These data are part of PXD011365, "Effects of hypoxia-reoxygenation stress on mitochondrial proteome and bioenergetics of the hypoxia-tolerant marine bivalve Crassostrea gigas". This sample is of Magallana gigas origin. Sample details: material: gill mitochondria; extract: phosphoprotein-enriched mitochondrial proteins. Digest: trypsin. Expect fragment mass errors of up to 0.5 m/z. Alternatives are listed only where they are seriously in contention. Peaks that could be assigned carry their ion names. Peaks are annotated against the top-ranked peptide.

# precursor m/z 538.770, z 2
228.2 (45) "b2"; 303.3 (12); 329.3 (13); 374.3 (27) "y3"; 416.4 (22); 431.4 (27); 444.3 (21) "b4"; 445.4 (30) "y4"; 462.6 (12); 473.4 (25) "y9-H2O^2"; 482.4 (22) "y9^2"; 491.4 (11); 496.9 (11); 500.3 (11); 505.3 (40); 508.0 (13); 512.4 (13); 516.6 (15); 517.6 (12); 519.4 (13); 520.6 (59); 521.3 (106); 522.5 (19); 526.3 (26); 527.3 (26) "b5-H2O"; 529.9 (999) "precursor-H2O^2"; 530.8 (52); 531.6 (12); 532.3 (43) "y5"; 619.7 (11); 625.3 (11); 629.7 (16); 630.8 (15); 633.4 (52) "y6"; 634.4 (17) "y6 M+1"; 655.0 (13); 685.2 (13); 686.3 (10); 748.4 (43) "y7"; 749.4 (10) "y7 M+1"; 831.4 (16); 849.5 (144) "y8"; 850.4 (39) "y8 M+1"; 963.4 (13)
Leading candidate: INTDTSAAQR, very high, 99%
Modified residues: none
Explained intensity: 71%
Backbone bonds with an ion: 7 of 9
Precursor neutral mass: 1075.525 Da
Residues the ladder does not order: A8-R10